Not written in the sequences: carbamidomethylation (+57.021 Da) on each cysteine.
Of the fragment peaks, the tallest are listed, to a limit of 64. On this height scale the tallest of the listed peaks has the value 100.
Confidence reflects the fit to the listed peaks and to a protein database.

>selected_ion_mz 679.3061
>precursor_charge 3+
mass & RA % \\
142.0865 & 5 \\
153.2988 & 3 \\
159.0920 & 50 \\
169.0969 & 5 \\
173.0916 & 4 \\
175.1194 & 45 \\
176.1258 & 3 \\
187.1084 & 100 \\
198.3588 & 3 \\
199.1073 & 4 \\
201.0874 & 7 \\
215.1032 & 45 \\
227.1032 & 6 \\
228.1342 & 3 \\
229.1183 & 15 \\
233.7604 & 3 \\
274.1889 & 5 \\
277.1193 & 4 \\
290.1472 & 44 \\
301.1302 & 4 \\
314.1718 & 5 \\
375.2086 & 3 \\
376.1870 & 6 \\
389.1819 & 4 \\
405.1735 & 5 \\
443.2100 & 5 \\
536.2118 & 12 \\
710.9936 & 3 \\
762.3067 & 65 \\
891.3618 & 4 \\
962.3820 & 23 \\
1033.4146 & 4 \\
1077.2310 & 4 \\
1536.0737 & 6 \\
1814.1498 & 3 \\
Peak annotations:
ion	m/z
imm W	159.09
internal AE-CO	173.09
y1	175.12
a2	187.11
internal EP-CO	199.11
internal AE	201.09
b2	215.10
internal EP	227.10
internal LN	228.13
internal VE	229.12
internal EF	277.12
y2	290.15
internal NW	301.13
b3	314.17
internal VEF	376.19
y3	405.17
b4	443.21
y4	536.21
y6	762.31
y7	891.36
y8	962.38
y9	1033.41
Ranked matches:
1. DVVEFLNWAAEPEMDDR 99%
Chemical formula: C89H130N22O31S
Cleavages seen: 11 of 16
Organism: Sordaria macrospora
Neutral mass: 2034.896 Da
Order taken from the database: D1-V2, F5-W8, P12-E13

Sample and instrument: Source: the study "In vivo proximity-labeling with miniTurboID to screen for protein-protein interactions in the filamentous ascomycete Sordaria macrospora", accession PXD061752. Species of origin: Sordaria macrospora. Mycelium grown 3 days in BMM, biotin pulse; lysis, Strep-Tactin affinity capture of biotinylated proteins, SDS-PAGE, in-gel trypsin digestion, C18 StageTips; nanoLC C18 on Q Exactive HF, data-dependent top10 HCD; MaxQuant LFQ. Experimental condition: material: mycelium, biotin affinity-enriched proteins; medium: Biomalt maize medium. Digestion was done with trypsin. Data were collected on Q Exactive HF. These are deconvoluted peaks, so an ion of higher charge, the precursor included, can appear at its 1+ m/z.